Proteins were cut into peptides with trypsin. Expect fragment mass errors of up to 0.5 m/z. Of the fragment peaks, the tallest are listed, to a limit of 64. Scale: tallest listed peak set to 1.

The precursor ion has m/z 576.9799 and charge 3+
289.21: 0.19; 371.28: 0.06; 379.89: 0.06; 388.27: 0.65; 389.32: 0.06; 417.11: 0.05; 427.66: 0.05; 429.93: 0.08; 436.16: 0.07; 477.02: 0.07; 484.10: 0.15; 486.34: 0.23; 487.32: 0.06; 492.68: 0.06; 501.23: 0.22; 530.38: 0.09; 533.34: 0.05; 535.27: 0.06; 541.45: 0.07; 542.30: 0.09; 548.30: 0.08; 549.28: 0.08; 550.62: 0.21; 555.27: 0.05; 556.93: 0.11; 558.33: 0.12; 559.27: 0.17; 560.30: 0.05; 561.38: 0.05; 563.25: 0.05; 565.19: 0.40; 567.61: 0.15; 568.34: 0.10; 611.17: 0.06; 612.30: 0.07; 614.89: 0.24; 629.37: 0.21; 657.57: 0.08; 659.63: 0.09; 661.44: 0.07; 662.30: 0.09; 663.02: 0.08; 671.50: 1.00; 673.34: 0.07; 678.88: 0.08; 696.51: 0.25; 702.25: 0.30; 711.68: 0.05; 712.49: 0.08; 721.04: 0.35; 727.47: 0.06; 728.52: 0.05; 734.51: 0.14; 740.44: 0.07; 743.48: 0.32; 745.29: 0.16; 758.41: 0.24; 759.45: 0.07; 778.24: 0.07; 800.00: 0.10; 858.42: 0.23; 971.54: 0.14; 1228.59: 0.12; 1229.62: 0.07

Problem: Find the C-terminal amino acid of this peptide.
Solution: That is arginine (R).

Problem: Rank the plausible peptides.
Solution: SGSANSLQLLEQIVNR
Match probability: 0.99

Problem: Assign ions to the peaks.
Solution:
289.21,y2
379.89,y6²⁺
388.27,y3
389.32,y3 iso1
417.11,b5
429.93,b9²⁺
486.34,b10²⁺
501.23,y4
550.62,b11²⁺
556.93,y9²⁺
612.30,y5-NH3
614.89,b12²⁺
629.37,y5
662.30,b13-H2O²⁺
671.50,b13²⁺
721.04,b14²⁺
745.29,b8
758.41,y6
759.45,y6 iso1
858.42,b9
971.54,b10
1228.59,b12
1229.62,b12 iso1

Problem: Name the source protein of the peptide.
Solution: Mitochondria-eating protein C-terminal domain-containing protein (CGI_10002330, K1PET8), residues 656 to 671; the same sequence is also encoded elsewhere (other genes: 1).

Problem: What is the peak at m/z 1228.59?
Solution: That's b12 at m/z 1228.59, in other words the first 12 residues (SGSANSLQLLEQ), charge 1+.